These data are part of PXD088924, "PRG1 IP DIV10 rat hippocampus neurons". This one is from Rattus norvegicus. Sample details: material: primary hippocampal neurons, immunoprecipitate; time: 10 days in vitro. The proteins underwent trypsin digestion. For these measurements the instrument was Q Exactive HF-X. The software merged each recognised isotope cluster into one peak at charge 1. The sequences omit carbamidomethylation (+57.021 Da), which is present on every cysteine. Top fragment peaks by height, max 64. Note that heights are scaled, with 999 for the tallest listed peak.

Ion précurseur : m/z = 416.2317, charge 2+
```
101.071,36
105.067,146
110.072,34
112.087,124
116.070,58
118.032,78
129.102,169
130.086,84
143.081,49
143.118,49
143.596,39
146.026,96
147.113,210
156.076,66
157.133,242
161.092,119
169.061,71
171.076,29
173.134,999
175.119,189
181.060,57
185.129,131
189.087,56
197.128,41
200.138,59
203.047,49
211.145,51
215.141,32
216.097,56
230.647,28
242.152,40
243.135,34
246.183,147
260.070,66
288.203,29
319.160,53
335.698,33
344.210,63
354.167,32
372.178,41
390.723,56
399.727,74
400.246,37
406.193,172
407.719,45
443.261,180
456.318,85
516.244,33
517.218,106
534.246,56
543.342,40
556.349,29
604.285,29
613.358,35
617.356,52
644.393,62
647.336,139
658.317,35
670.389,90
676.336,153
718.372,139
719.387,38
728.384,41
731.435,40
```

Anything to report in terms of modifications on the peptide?
No modification to report.

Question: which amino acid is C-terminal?
It is lysine (K).

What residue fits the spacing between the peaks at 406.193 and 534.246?
A difference of 128.053 is observed; it matches glutamine (Q), residue mass 128.059.

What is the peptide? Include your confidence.
LAIQSGDK (confident, 99%)

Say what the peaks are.
a2 = 157.133, y1 = 147.113, y4 = 406.193, y1-H2O = 129.102, y6 = 647.336, y7 = 718.372, b2 = 185.129, y1-NH3 = 130.086, y5 = 534.246, y3 = 319.160, prec-NH3++ = 407.719, Q immonium = 101.071, y5-H2O = 516.244

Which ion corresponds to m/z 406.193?
The ion y4 accounts for m/z 406.193: the last 4 residues (SGDK), charge 1+.

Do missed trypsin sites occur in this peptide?
No missed cleavages.

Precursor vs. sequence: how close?
Theoretical m/z 416.2322; mass error -1.1 ppm.